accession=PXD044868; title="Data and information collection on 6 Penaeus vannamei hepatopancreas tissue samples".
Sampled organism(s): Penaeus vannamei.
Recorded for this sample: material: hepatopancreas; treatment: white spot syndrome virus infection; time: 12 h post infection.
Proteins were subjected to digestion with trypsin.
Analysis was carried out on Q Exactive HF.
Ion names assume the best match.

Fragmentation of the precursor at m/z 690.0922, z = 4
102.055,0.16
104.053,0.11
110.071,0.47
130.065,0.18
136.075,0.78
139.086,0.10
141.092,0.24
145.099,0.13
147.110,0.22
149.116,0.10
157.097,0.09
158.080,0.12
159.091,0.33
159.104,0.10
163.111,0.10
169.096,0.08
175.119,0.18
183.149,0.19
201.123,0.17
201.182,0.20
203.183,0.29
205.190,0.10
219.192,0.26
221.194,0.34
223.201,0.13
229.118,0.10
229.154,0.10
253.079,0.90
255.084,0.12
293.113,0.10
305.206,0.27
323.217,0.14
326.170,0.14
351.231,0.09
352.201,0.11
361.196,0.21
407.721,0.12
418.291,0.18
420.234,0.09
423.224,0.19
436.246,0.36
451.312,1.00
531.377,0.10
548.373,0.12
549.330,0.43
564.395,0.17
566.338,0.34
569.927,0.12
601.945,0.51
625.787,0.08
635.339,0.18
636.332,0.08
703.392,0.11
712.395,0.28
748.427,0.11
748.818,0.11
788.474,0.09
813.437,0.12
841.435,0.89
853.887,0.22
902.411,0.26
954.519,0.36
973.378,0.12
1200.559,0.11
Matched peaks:
m/z 451.312: y1
m/z 841.435: b4
m/z 136.075: imm. Y
m/z 601.945: y13^3
m/z 110.071: imm. H
m/z 549.330: b2
m/z 954.519: b5
m/z 436.246: b1
m/z 566.338: y2
m/z 712.395: b3
m/z 902.411: y13^2
m/z 853.887: y12^2
m/z 201.123: int. LD-CO
m/z 102.055: imm. E
m/z 326.170: int. PLD
m/z 407.721: y4-NH3^2
m/z 813.437: a4
m/z 703.392: y3
m/z 748.818: y10^2
m/z 104.053: imm. M
m/z 352.201: y3^2
m/z 229.118: int. LD
m/z 293.113: int. YE
m/z 625.787: y8^2
Sequence: [iTRAQ8plex]-MLYELPPLDMGSC[Carbamidomethyl]DQHN[Deamidated]K[iTRAQ8plex] 99%
Elemental formula: C105[13C]14H189N29[15N]2O37S3; Precursor error: -1.3 ppm; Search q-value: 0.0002; Protein: Uncharacterized protein (C7M84_022160, A0A3R7PF32); Observed mass: 2756.340 Da